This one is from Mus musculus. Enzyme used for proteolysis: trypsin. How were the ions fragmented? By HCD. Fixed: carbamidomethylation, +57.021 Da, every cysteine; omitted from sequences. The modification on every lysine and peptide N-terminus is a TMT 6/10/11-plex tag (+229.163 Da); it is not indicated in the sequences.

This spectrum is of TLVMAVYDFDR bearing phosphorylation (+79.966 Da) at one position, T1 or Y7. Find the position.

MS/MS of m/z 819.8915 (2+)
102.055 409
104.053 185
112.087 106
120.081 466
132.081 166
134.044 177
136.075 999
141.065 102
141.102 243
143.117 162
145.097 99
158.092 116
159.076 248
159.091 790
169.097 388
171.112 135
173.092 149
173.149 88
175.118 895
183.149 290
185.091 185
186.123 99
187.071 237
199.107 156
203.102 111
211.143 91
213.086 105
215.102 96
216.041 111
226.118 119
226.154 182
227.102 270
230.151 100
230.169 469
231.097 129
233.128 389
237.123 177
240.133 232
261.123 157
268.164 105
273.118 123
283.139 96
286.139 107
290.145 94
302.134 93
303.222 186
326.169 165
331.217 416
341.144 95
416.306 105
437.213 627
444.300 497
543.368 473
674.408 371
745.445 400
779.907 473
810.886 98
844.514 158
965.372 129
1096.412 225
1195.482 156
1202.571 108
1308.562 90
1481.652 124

b1 at 331.217, b2 at 444.300 and b3 at 543.368 can be matched with the modification on Y7, but not with it on T1. The site is Y7, that is, TLVMAVY[Phospho]DFDR.

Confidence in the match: 0.99
Assignments: 104.053 immonium M | 112.087 immonium R-NH3 | 120.081 immonium F | 136.075 immonium Y | 143.117 int. AV-CO | 158.092 y1-NH3 | 171.112 int. AV | 175.118 y1 | 216.041 immonium Y(ph) | 230.169 cleaved tag | 273.118 y2-NH3 | 290.145 y2 | 303.222 a1 | 331.217 b1 | 416.306 a2 | 437.213 y3 | 444.300 b2 | 543.368 b3 | 674.408 b4 | 745.445 b5 | 810.886 parent-H2O^2 | 844.514 b6 | 965.372 y7 | 1096.412 y8 | 1195.482 y9 | 1202.571 b8 | 1308.562 y10